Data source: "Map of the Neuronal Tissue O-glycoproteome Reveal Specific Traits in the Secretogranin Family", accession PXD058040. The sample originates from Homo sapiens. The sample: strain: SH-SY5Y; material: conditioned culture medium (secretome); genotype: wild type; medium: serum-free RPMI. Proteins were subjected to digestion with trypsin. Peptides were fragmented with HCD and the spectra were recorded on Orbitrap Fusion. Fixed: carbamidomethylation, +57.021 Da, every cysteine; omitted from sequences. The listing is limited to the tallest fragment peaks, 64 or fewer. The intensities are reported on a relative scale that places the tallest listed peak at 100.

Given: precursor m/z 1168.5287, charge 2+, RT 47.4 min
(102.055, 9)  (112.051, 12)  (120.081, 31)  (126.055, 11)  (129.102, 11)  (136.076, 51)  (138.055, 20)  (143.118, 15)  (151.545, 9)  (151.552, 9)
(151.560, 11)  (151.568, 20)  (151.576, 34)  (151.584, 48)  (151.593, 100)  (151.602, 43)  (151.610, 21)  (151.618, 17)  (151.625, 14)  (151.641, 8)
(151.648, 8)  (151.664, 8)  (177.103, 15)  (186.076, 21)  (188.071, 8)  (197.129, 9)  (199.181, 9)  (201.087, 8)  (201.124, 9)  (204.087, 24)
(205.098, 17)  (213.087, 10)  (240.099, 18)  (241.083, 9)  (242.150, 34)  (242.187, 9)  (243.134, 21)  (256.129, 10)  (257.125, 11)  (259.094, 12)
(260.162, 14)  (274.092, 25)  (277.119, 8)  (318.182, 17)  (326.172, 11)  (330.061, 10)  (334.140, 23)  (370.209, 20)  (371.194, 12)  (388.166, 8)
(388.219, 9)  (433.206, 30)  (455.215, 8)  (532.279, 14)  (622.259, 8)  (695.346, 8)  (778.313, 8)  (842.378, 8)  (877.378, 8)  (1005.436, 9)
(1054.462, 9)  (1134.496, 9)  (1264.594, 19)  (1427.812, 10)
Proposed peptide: GFEVVYM[+15.9949]TEPIDEYCVQQL
Conf.: 0.99
Calculated monoisotopic mass: 2335.0388 Da; Error: +1.7 ppm; Matched intensity: 36%; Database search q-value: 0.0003
What each peak is:
136.08,imm. Y
242.15,y2-H2O
120.08,imm. F
433.21,b4
334.14,b3
243.13,y2-NH3
370.21,y3-H2O
1264.59,y10
205.10,b2
177.10,a2
260.16,y2
532.28,b5
371.19,y3-NH3
326.17,internal-PID
388.22,y3
102.06,imm. E
1054.46,y8
455.22,internal-EPID
388.17,internal-CVQ
695.35,b6
778.31,internal-PIDEYC
842.38,b7